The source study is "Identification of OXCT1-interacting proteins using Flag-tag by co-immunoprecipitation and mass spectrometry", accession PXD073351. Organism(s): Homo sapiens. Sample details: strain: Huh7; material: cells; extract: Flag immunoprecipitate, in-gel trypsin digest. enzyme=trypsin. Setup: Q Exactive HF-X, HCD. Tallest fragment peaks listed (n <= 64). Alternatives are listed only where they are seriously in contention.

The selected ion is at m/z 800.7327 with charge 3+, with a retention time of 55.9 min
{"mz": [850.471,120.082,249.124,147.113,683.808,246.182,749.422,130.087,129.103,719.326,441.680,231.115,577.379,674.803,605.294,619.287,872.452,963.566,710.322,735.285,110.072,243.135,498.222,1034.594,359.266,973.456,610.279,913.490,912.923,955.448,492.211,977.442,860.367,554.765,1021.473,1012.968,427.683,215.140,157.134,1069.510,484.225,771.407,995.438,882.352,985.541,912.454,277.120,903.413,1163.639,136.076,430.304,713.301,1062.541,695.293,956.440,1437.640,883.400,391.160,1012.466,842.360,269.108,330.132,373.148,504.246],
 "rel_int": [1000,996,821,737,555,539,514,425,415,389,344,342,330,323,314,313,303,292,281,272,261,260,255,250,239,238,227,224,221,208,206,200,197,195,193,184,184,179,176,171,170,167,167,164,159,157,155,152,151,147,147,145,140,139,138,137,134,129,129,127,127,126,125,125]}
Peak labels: no assignments
Proposed sequence: no reliable match